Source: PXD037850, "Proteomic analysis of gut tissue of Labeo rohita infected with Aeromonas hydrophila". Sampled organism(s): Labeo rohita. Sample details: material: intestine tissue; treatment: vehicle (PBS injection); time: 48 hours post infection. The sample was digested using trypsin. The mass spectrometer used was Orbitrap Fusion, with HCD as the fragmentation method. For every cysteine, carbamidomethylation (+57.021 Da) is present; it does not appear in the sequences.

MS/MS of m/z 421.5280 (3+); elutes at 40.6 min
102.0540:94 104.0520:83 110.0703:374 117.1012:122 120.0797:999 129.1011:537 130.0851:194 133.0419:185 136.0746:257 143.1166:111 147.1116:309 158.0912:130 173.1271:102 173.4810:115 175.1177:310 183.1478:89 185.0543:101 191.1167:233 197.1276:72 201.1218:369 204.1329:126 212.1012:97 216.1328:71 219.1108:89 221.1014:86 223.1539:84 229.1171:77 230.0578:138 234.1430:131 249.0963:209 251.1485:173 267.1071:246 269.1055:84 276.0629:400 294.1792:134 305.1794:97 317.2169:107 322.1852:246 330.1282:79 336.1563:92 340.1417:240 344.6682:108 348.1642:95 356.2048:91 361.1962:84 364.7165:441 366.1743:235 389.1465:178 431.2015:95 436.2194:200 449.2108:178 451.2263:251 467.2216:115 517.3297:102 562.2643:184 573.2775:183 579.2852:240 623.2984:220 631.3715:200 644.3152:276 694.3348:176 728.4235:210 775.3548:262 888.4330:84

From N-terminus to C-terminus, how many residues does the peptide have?
Residue count: 11.

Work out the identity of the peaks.
147.1116 y1; 234.1430 y2; 305.1794 y3; 436.2194 y4; 573.2775 y5; 644.3152 y6; 775.3548 y7; 888.4330 y8; 129.1011 y1-H2O; 130.0851 y1-NH3; 216.1328 y2-H2O; 104.0520 imm. M; 110.0703 imm. H; 133.0419 imm. C(cam)

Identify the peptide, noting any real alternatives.
#1 VCDLMAHMASK (confidence 99%)
Apparently also in the isolation window: EHVTLTQEFR/3 at m/z 420.55, with 175.1177 y1; 267.1071 b2; 322.1852 y2; 366.1743 b3; 451.2263 y3; 467.2216 b4; 579.2852 y4